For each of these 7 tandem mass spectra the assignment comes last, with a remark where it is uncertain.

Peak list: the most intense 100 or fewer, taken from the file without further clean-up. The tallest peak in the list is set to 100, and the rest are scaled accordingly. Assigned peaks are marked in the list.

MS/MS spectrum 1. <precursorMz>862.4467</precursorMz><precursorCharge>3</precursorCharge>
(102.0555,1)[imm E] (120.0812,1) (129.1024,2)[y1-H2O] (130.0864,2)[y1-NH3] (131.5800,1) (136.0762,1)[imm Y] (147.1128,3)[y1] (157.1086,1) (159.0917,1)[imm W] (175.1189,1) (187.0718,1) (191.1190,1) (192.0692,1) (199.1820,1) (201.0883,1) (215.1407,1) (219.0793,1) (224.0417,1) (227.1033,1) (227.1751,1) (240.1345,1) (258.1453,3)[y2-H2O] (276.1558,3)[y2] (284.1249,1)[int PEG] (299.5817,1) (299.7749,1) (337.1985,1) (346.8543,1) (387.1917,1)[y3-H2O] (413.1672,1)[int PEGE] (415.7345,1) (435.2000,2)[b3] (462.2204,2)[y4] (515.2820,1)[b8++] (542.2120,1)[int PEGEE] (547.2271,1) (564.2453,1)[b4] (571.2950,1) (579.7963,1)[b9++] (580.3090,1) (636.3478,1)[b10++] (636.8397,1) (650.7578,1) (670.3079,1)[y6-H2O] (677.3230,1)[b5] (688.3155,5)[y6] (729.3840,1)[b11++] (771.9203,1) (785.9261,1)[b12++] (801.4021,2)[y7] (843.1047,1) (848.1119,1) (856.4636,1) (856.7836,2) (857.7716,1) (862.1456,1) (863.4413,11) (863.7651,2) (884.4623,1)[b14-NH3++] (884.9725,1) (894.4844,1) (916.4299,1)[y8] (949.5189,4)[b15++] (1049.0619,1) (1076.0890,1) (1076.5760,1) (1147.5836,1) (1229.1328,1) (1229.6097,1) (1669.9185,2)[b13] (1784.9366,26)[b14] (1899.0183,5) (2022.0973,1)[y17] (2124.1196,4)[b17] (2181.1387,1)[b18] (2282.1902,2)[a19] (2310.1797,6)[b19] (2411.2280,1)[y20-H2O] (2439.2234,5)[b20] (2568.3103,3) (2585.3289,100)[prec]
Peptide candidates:
1. RYDELPVRELWLVDIPEGEEK 0.90
PTMs: none
Formula: C117H181N29O37
Neutral mass: 2584.318 Da

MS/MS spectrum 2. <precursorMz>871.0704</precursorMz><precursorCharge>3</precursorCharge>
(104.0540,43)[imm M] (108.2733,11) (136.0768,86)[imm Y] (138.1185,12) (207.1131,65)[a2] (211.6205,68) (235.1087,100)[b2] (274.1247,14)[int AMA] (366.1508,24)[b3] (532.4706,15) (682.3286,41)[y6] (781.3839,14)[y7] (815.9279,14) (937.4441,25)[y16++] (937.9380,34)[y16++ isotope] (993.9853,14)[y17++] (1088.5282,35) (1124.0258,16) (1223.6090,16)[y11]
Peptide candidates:
1. YAMAGMLMDQYLQADKVGTYEGR 0.90
PTMs: none
Formula: C113H175N29O36S3
Neutral mass: 2610.189 Da

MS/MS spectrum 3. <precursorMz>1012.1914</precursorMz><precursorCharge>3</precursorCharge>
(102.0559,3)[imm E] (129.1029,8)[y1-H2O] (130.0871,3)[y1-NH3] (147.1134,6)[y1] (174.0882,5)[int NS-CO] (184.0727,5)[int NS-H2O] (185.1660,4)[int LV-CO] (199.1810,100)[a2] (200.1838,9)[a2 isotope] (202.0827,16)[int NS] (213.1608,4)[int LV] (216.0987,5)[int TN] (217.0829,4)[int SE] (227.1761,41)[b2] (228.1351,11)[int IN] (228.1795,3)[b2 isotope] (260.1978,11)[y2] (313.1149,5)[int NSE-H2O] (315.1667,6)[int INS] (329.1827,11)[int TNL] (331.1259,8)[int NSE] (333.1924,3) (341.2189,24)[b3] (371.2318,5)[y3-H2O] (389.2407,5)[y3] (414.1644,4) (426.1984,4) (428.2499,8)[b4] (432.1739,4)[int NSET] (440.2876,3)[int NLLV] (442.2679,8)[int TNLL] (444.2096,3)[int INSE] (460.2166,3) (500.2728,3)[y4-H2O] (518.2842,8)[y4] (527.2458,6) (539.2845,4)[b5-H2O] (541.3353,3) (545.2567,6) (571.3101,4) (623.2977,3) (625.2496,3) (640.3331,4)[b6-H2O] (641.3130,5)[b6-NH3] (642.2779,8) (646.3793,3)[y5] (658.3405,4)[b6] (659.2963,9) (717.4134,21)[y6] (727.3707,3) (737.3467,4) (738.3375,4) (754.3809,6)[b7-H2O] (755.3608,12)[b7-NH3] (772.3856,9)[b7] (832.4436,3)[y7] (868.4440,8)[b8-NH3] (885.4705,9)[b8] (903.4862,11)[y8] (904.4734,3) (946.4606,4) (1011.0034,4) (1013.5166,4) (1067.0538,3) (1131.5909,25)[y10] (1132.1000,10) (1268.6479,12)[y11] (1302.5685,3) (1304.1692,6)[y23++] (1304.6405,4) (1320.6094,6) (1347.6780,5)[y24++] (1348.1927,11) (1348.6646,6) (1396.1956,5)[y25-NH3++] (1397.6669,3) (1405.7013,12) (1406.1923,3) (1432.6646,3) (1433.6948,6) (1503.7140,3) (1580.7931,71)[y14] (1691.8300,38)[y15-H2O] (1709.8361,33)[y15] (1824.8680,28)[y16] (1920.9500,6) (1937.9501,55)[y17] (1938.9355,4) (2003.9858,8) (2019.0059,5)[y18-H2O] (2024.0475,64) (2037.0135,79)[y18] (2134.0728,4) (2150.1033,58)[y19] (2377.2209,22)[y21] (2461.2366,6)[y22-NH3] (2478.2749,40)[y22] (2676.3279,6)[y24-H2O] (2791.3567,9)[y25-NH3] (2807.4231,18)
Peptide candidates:
1. LINSETNLLVLDEPTNHLDADAKEELK 0.99
PTMs: none
Formula: C131H216N34O48
Neutral mass: 3033.552 Da

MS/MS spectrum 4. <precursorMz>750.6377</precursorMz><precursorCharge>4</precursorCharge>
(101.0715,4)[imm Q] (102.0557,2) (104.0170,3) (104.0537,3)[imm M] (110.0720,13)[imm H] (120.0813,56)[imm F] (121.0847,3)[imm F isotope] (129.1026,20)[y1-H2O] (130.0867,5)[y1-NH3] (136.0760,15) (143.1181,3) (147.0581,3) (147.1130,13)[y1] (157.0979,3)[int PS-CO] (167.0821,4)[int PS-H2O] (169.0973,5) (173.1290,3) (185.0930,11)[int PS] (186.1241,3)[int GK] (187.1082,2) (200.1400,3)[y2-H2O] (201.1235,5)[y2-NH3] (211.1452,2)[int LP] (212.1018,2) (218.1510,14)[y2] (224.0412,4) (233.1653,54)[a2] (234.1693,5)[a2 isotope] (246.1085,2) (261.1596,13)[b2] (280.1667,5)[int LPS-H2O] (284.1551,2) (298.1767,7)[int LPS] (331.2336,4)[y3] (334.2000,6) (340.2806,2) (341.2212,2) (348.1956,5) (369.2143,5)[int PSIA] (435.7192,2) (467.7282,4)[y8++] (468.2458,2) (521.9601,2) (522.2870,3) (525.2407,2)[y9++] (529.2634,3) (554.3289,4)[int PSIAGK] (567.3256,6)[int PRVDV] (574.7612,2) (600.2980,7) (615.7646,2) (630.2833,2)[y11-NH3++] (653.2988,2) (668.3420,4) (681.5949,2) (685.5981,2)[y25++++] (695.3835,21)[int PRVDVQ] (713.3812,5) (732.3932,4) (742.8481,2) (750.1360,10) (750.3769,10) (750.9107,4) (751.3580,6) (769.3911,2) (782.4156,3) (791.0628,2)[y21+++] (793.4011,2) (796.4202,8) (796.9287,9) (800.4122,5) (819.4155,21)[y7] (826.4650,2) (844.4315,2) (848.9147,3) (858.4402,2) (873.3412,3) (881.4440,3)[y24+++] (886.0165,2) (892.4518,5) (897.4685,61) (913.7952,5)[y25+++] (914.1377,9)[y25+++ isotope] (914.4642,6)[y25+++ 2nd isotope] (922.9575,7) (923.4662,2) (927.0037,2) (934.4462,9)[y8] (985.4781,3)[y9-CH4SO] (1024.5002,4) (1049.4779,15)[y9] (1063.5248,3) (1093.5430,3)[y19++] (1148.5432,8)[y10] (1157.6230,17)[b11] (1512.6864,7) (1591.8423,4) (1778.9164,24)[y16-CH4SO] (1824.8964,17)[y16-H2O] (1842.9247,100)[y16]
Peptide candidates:
1. FLPSIAGKLDDPRVDVQVDDGFM[Oxidation]HIAK 0.99
PTMs: oxidation on M23
Formula: C134H211N35O41S
Neutral mass: 2998.522 Da

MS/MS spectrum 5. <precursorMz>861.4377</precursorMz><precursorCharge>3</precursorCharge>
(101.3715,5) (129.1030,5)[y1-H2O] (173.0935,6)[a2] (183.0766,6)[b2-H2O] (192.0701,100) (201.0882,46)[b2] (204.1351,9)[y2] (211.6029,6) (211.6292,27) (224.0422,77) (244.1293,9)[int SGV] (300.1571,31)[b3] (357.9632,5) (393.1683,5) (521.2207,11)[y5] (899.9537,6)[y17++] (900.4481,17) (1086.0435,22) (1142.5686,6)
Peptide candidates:
1. EAVISGVQPGSVYKFEVTAVSDDGK 0.60
Neutral mass: 2581.291 Da

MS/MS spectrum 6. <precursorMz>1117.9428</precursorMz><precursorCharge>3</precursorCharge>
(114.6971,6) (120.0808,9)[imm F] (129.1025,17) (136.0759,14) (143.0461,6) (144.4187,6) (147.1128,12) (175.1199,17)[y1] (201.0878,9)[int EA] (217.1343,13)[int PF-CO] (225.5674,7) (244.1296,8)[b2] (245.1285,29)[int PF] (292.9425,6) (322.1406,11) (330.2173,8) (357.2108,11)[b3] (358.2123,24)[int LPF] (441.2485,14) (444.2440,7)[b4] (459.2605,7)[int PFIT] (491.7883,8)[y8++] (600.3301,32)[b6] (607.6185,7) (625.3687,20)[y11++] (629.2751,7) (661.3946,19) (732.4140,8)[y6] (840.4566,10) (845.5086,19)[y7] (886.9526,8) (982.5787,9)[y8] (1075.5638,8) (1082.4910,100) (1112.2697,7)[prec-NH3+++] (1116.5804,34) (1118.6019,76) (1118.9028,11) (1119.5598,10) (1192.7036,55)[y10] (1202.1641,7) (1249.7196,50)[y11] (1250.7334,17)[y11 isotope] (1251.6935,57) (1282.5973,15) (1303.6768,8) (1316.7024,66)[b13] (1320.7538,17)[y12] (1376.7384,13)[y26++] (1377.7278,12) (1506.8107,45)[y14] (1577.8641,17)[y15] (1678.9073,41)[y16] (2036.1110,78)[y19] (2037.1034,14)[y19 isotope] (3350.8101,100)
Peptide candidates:
1. KDLSGVSSTQISLPFITAGEAGPLHLELTLTR 0.90
PTMs: none
Formula: C149H247N39O48
Neutral mass: 3350.807 Da

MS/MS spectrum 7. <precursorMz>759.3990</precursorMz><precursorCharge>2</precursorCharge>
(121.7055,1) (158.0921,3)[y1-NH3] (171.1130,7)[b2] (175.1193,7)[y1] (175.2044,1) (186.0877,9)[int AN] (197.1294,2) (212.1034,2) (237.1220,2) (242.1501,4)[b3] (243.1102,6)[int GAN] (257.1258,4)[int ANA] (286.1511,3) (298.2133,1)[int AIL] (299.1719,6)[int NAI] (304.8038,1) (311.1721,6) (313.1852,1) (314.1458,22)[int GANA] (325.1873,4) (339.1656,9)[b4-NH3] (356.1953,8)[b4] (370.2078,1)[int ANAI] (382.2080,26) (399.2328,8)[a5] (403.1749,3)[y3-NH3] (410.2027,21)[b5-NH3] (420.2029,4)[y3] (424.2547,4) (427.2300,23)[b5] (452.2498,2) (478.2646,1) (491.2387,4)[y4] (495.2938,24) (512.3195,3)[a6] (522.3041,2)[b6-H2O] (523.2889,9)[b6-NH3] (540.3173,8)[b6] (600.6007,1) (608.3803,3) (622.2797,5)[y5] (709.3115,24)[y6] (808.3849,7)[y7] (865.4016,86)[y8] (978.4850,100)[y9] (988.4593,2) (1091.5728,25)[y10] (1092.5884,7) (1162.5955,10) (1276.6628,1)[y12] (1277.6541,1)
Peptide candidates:
1. LGANAILGVSMAC[+71.0371]AR 0.90
Neutral mass: 1516.783 Da

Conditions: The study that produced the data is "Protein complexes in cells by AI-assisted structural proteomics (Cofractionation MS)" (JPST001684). Origin (species): Bacillus subtilis subsp. subtilis str. 168. Proteins were proteolysed with trypsin. Spectra from Q Exactive.